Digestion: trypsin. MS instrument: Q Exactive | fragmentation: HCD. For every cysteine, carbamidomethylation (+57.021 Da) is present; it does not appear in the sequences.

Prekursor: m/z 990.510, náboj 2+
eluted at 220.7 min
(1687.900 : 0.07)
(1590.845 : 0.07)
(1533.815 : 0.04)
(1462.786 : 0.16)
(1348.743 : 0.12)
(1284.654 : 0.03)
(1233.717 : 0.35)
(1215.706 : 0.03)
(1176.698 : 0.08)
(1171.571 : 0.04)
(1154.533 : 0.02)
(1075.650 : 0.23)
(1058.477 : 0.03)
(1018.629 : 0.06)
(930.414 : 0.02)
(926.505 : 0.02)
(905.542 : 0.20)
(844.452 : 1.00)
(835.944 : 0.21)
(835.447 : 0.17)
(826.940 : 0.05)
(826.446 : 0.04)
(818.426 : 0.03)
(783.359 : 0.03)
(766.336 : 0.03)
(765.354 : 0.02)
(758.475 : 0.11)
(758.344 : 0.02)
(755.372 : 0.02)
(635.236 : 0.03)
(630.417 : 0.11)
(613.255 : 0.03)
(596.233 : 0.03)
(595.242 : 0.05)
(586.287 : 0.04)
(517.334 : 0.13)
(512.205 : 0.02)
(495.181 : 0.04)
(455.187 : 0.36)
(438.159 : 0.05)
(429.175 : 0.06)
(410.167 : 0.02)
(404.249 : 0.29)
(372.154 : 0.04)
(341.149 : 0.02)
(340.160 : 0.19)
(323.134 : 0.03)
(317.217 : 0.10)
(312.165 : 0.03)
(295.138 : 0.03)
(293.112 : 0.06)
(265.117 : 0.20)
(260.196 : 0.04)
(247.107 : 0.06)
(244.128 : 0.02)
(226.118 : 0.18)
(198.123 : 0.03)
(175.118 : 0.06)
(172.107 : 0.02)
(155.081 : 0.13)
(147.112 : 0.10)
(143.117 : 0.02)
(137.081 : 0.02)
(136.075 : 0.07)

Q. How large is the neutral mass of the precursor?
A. Computed: 1979.005 Da. Method: (m/z − 1.00728) × 2.

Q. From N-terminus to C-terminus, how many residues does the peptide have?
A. The peptide has 19 residues.

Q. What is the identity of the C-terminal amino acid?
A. Lysine, written K.

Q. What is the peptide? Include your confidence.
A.
* EYPGANDGTGLFQLLSGLK 0.99

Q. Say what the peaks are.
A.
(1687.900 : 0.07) [y17]
(1590.845 : 0.07) [y16]
(1533.815 : 0.04) [y15]
(1462.786 : 0.16) [y14]
(1348.743 : 0.12) [y13]
(1284.654 : 0.03) [unassigned]
(1233.717 : 0.35) [y12]
(1215.706 : 0.03) [y12-H2O]
(1176.698 : 0.08) [y11]
(1171.571 : 0.04) [unassigned]
(1154.533 : 0.02) [unassigned]
(1075.650 : 0.23) [y10]
(1058.477 : 0.03) [unassigned]
(1018.629 : 0.06) [y9]
(930.414 : 0.02) [unassigned]
(926.505 : 0.02) [unassigned]
(905.542 : 0.20) [y8]
(844.452 : 1.00) [y17^2]
(835.944 : 0.21) [y17-NH3^2]
(835.447 : 0.17) [y17-H2O^2]
(826.940 : 0.05) [unassigned]
(826.446 : 0.04) [unassigned]
(818.426 : 0.03) [unassigned]
(783.359 : 0.03) [unassigned]
(766.336 : 0.03) [unassigned]
(765.354 : 0.02) [unassigned]
(758.475 : 0.11) [y7]
(758.344 : 0.02) [unassigned]
(755.372 : 0.02) [unassigned]
(635.236 : 0.03) [unassigned]
(630.417 : 0.11) [y6]
(613.255 : 0.03) [unassigned]
(596.233 : 0.03) [unassigned]
(595.242 : 0.05) [unassigned]
(586.287 : 0.04) [unassigned]
(517.334 : 0.13) [y5]
(512.205 : 0.02) [int. PGANDG]
(495.181 : 0.04) [unassigned]
(455.187 : 0.36) [int. PGAND]
(438.159 : 0.05) [unassigned]
(429.175 : 0.06) [b4-H2O]
(410.167 : 0.02) [unassigned]
(404.249 : 0.29) [y4]
(372.154 : 0.04) [b3-H2O]
(341.149 : 0.02) [unassigned]
(340.160 : 0.19) [int. PGAN]
(323.134 : 0.03) [unassigned]
(317.217 : 0.10) [y3]
(312.165 : 0.03) [unassigned]
(295.138 : 0.03) [unassigned]
(293.112 : 0.06) [b2]
(265.117 : 0.20) [a2]
(260.196 : 0.04) [y2]
(247.107 : 0.06) [unassigned]
(244.128 : 0.02) [unassigned]
(226.118 : 0.18) [int. PGA]
(198.123 : 0.03) [unassigned]
(175.118 : 0.06) [unassigned]
(172.107 : 0.02) [unassigned]
(155.081 : 0.13) [int. PG]
(147.112 : 0.10) [y1]
(143.117 : 0.02) [unassigned]
(137.081 : 0.02) [unassigned]
(136.075 : 0.07) [imm. Y]

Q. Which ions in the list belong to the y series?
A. y1, y2, y3, y4, y5, y6, y7, y8, y9, y10, y11, y12, y13, y14, y15, y16 and y17.

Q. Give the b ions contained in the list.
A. b2.

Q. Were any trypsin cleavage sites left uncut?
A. Zero missed sites.